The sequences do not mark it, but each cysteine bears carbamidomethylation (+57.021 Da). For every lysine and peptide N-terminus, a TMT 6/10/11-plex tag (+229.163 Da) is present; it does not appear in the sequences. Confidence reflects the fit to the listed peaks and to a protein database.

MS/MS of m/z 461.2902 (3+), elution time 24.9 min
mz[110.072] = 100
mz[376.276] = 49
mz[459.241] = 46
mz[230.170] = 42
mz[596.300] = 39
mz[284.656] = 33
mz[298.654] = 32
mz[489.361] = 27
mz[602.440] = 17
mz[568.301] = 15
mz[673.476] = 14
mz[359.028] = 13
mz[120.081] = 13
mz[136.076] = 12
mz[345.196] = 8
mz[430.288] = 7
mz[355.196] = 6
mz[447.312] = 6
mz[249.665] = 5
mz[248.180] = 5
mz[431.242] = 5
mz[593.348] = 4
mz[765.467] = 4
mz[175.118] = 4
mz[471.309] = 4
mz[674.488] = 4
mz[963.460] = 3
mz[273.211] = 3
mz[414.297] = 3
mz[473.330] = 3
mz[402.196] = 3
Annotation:
- imm(H), 110.07
- intact tag, 230.17
- b3 2+, 298.65
- b1, 345.20
- b4 2+, 355.20
- y1, 376.28
- a2, 431.24
- b2, 459.24
- y2, 489.36
- a3, 568.30
- b3, 596.30
- y3, 602.44
- y4, 673.48
Assignment: DNHLALIK
Certainty: confident, 99%
Mods: only the fixed ones | Chemical formula: C57[13C]8H110N14[15N]2O16 | Mass error: -0.5 ppm | Bond coverage: 7 of 7 | Observed mass: 1380.849 Da | Residues whose order the peaks leave open: none

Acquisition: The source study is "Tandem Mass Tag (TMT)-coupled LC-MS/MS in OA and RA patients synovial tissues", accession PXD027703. The origin of the sample is Homo sapiens. Recorded for this sample: run type: fraction series; material: synovial tissue; mixed groups: rheumatoid arthritis pools and osteoarthritis pools; extract: high pH reversed-phase peptide fraction. enzyme=trypsin. Instrument: Q Exactive; fragmentation: HCD.